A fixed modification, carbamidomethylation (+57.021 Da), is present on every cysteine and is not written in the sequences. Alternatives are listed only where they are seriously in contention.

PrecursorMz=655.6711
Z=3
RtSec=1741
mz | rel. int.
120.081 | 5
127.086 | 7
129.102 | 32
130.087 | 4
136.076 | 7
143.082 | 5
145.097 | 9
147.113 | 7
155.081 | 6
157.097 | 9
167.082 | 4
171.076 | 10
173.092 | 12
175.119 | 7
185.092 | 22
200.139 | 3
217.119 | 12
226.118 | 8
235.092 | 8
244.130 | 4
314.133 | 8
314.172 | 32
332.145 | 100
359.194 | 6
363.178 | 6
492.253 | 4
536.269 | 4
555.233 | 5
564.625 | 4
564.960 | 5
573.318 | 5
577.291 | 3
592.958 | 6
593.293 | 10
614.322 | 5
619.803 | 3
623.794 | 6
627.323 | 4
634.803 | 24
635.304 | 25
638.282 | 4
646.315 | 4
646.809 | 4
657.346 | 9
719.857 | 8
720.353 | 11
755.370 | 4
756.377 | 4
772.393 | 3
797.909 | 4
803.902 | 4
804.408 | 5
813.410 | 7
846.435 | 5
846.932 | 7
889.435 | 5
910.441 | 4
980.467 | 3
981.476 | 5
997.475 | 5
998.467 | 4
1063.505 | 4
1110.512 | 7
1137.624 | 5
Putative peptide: TATPGAEAEPVKGAAPASPDK
P(correct): 90%
Other possibilities: none close
Modifications: none | Elemental formula: C84H137N23O31 | Precursor error: +3.2 ppm | Share of listed intensity explained: 23% | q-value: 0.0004 | Protein match: HMG box domain-containing protein (SEUCBS140593_004872, A0ABP0BRX7) | Observed mass: 1963.991 Da
What each peak is: 129.102 = y1-H2O; 130.087 = y1-NH3; 145.097 = a2; 147.113 = y1; 155.081 = b2-H2O; 173.092 = b2; 244.130 = y2-H2O; 359.194 = y3; 564.625 = y18+++; 564.960 = y18+++ isotope; 614.322 = y6; 797.909 = y17++; 803.902 = b18++; 804.408 = b18++ isotope; 813.410 = y9; 846.435 = y18++; 846.932 = y18++ isotope; 1137.624 = y12

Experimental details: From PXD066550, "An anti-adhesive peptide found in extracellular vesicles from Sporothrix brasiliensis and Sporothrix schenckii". The specimen is from Sporothrix sp. Protein cleavage by trypsin. Peptides were fragmented with HCD and the spectra were recorded on Orbitrap Exploris 480.